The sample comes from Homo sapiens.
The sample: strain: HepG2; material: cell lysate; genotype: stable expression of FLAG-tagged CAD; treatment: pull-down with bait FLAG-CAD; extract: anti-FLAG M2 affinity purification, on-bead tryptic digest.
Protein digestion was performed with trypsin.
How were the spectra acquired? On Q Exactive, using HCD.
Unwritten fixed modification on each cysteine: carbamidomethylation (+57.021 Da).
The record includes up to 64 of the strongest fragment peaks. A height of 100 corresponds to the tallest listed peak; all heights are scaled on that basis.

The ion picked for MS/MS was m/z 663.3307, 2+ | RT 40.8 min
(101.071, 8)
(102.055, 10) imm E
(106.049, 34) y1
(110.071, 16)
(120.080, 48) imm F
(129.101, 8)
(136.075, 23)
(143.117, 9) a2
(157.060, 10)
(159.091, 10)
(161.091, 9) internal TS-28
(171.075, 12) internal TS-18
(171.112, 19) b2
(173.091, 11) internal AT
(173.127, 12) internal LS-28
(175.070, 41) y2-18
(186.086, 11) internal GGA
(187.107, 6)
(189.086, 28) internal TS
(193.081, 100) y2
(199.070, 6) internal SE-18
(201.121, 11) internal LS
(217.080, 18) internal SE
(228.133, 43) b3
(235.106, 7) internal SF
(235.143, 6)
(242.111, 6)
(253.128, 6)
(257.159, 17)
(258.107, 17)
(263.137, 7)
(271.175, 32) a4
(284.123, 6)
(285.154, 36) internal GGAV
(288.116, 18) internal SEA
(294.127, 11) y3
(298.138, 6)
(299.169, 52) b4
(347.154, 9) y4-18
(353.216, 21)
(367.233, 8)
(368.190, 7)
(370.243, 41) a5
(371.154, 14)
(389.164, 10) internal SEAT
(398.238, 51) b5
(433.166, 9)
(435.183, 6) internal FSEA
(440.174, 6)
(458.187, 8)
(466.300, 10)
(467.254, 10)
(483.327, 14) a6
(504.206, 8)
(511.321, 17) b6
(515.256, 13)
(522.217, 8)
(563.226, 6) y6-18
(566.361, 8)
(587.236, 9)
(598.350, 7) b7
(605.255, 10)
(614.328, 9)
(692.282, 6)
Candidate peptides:
1. LGGAVLSFSEATSS [0.99]
Molecular formula: C57H92N14O22 | Matched intensity: 70% | Bond coverage: 9 of 13 | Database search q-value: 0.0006 | Termini: one end was not made by the enzyme | Stretches of unproven order: L1-G2, F8-A11